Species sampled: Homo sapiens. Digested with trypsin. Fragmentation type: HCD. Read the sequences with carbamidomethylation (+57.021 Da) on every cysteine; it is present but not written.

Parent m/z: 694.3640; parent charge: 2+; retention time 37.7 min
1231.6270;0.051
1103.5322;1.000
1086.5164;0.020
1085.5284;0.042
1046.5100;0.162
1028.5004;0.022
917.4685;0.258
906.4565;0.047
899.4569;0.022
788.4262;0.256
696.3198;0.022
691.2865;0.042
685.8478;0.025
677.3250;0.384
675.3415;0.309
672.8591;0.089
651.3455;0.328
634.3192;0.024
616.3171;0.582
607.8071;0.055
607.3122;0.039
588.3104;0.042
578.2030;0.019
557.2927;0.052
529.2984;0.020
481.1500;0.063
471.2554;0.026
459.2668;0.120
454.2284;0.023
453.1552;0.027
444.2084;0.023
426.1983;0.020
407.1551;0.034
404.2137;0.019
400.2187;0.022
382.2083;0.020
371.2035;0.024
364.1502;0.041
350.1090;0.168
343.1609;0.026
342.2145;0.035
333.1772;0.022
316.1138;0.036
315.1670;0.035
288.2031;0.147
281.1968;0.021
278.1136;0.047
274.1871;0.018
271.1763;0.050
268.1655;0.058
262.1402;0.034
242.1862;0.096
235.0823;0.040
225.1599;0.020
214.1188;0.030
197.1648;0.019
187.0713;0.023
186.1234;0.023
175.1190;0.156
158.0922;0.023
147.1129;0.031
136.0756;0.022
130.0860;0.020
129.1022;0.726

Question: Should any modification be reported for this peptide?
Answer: Yes. On the peptide: carbamylation on the N-terminus.

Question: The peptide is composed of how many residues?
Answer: 12 amino acid residues.

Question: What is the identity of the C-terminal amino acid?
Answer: Arginine [R].

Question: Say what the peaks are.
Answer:
175.1190 → y1
274.1871 → y2
459.2668 → y4
588.3104 → y5
675.3415 → y6
788.4262 → y7
917.4685 → y8
1046.5100 → y9
1103.5322 → y10
1231.6270 → y11
616.3171 → y11^2+
342.2145 → b3
471.2554 → b4
607.3122 → b11^2+
158.0922 → y1-17
371.2035 → y3-17
899.4569 → y8-18
1028.5004 → y9-18
1085.5284 → y10-18
607.8071 → y11-17^2+
268.1655 → b2-17
454.2284 → b4-17
129.1022 → a1
685.8478 → precursor-17^2+
186.1234 → int(KG)
187.0713 → int(GE)
214.1188 → int(NV)
315.1670 → int(KGE)
316.1138 → int(GEE)
444.2084 → int(KGEE)

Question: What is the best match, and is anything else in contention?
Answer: (carb)-IKGEELSEANVR [0.99]